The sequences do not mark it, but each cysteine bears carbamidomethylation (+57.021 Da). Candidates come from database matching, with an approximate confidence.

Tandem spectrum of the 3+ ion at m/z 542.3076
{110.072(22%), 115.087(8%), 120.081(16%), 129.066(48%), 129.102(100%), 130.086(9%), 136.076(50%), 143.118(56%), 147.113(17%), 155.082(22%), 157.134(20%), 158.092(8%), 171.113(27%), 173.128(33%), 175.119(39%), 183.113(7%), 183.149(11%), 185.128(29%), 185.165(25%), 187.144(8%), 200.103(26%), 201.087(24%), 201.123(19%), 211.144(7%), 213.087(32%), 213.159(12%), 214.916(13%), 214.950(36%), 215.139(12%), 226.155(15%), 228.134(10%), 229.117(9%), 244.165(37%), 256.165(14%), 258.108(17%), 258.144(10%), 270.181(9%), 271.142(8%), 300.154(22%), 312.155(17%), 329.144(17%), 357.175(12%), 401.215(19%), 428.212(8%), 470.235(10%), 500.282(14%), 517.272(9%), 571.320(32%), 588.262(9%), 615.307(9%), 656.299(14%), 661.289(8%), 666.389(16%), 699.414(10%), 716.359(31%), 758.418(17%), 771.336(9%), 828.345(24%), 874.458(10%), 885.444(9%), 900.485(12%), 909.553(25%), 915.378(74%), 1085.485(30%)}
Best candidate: KPDVFEPLKAGQAPK (confidence 0.98)
Monoisotopic mass: 1623.8984 Da | Precursor error: +1.6 ppm | Bonds covered: 7 of 14 | Protein match: Carbonic anhydrase (LOC100834303, A0A0Q3GCH7) | Location: 97-111 | Species: Brachypodium distachyon | Measured neutral mass: 1623.901 Da
Fragment matches: 120.081 = imm F, 129.102 = y1-18, 130.086 = y1-17, 147.113 = y1, 226.155 = b2, 244.165 = y2, 500.282 = y5, 571.320 = y6, 699.414 = y7, 716.359 = b6, 909.553 = y9

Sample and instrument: The analysed material came from Brachypodium distachyon. Recorded for this sample: material: leaf; health: healthy; extract: co-immunoprecipitation eluate, in-gel trypsin digest. The digesting enzyme was trypsin. Instrument for these spectra: Q Exactive HF. These are deconvoluted peaks, so an ion of higher charge, the precursor included, can appear at its 1+ m/z.